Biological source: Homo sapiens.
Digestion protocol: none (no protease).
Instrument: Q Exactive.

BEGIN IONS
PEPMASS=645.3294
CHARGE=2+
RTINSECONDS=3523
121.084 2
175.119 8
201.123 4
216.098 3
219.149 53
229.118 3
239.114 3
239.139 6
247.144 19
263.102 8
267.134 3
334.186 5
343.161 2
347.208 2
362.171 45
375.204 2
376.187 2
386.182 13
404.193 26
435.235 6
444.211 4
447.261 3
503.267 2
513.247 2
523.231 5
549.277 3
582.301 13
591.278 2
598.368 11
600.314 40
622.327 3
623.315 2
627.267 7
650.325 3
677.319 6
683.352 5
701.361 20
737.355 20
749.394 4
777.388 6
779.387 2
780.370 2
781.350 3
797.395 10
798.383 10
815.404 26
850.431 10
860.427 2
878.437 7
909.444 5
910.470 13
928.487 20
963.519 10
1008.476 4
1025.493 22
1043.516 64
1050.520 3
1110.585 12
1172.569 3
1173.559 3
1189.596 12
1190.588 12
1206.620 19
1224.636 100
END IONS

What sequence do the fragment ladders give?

In neutral form, the 2+ precursor at m/z 645.3294 has a mass of 1288.644 Da.

The y ladder begins at 19.018 (water plus a proton) and is read from the C-terminus:
y2 267.134: +248.116 = a gap that could be F + T
y3 404.193: +137.059 = H
y5 600.314: +196.121 = a gap that could be P + V
y6 701.361: +101.047 = T
y7 815.404: +114.043 = N
y8 928.487: +113.083 = L/I
y9 1043.516: +115.029 = D
y10 1190.588: +147.072 = F
Intact peptide (MH+) less the final y ion: 99.06 = V

b series, N-terminal end first, starting from the mass of a proton (1.007):
b2 247.144: +246.137 = a gap that could be F + V
b3 362.171: +115.027 = D

These singly charged ions give only part of the sequence: VFDLNT(196.121 Da)H(248.116 Da). L stands for leucine or isoleucine, which have the same mass.

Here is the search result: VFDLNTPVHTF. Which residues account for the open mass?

- PV: calculated 196.121, observed 196.121
- TF: calculated 248.116, observed 248.116
The peptide's calculated mass is 1288.645 Da.

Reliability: 99%
Interpreted peaks:
  201.123 internal DL-CO
  216.098 internal NT
  219.149 a2
  229.118 internal DL
  239.114 internal HT
  247.144 b2
  263.102 internal FD
  267.134 y2
  334.186 internal PVH
  343.161 internal DLN
  362.171 b3
  376.187 internal FDL
  386.182 y3-H2O
  404.193 y3
  435.235 internal TPVH
  444.211 internal DLNT
  582.301 y5-H2O
  600.314 y5
  683.352 y6-H2O
  701.361 y6
  797.395 y7-H2O
  798.383 y7-NH3
  815.404 y7
  910.470 y8-H2O
  928.487 y8
  1043.516 y9
  1172.569 y10-H2O
  1173.559 y10-NH3
  1190.588 y10